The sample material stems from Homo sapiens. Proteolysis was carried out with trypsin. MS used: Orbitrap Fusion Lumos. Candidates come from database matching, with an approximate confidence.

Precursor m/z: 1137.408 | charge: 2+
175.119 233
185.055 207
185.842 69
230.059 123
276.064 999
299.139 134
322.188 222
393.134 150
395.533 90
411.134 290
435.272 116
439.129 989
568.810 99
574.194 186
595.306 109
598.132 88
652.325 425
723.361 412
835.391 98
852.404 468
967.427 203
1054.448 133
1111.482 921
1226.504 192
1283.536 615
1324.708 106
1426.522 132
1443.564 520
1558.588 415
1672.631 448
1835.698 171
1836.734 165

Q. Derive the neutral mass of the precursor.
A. 2272.801 Da, obtained as 2 × (m/z − 1.00728).

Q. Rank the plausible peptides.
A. C[+57.0215]DYYNDC[+57.0215]GDGSDEAGC[+57.0215]LFR
ID confidence: 99%

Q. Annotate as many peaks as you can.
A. 175.119 is y1 | 276.064 is b2 | 322.188 is y2 | 411.134 is a3 | 435.272 is y3 | 439.129 is b3 | 595.306 is y4 | 652.325 is y5 | 723.361 is y6 | 852.404 is y7 | 967.427 is y8 | 1111.482 is y10 | 1226.504 is y11 | 1283.536 is y12 | 1443.564 is y13 | 1558.588 is y14 | 1672.631 is y15 | 1835.698 is y16

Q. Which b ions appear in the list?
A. b2 and b3.

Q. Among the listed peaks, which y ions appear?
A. y1, y2, y3, y4, y5, y6, y7, y8, y10, y11, y12, y13, y14, y15 and y16.